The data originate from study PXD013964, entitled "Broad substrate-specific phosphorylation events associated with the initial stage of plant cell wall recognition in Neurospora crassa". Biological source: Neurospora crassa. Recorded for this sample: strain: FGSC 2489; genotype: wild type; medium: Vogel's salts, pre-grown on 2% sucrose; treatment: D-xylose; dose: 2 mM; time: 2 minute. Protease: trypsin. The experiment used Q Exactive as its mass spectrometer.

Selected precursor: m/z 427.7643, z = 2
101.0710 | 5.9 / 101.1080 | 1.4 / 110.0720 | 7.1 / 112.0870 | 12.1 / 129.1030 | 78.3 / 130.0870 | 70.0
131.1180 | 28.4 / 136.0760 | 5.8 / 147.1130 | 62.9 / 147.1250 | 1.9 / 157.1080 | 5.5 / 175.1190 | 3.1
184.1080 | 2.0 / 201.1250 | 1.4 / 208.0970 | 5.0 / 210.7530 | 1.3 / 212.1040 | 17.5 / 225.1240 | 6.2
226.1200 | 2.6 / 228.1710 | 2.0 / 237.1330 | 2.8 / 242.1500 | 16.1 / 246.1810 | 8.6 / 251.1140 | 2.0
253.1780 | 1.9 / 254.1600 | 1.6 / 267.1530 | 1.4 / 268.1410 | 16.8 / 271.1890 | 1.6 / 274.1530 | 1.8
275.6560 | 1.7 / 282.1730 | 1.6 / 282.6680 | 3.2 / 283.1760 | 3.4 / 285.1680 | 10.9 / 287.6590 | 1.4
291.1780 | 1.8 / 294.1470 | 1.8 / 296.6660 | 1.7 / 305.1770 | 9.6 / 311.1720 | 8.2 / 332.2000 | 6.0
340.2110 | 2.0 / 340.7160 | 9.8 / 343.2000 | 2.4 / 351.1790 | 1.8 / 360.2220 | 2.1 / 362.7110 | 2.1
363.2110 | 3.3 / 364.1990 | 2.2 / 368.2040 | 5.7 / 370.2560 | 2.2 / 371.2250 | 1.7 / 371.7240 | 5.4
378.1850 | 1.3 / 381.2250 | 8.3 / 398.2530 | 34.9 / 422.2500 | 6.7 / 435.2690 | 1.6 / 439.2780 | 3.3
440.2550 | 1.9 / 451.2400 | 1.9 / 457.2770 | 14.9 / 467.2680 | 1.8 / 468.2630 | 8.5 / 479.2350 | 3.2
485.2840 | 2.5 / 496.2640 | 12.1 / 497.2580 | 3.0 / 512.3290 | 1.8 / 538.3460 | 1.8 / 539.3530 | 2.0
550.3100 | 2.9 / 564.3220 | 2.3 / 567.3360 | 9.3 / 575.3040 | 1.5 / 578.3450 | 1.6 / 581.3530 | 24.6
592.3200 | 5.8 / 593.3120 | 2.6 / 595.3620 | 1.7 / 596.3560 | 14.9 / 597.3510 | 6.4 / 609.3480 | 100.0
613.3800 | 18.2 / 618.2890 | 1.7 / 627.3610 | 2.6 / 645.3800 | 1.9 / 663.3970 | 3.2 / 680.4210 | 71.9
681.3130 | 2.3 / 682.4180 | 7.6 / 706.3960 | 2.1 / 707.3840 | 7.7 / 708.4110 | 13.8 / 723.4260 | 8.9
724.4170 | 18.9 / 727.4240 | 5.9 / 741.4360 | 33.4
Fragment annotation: 101.07 is Imm-Q; 101.11 is Imm-K; 112.09 is Imm-R-NH3; 129.10 is y1-H2O; 130.09 is y1-NH3; 147.11 is y1; 184.11 is PN-CO internal; 212.10 is PN internal; 225.12 is b2-NH3; 228.17 is y2-H2O; 242.15 is b2; 246.18 is y2; 254.16 is RP internal; 285.17 is QR internal; 296.67 is b5-NH3²⁺; 305.18 is b5²⁺; 311.17 is PNV internal; 343.20 is y3-NH3; 360.22 is y3; 362.71 is y6-NH3²⁺; 368.20 is RPN internal; 370.26 is a3; 371.23 is y6²⁺; 381.23 is b3-NH3; 398.25 is b3; 440.26 is y4-NH3; 457.28 is y4; 496.26 is QRPN internal; 581.35 is a5; 592.32 is b5-NH3; 596.36 is y5-NH3; 609.35 is b5; 613.38 is y5; 680.42 is a6; 708.41 is b6; 724.42 is y6-NH3; 741.44 is y6
Likeliest peptide: LQRPNVK - almost certain
PTMs: none
Formula: C37H67N13O10
Precursor mass error: +0.8 ppm
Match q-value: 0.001
From protein: Thiamine thiazole synthase (NCU06110, Q1K6I4)
Position in protein: 171-177
Neutral mass: 853.514 Da
Cleavage: one end was not made by the enzyme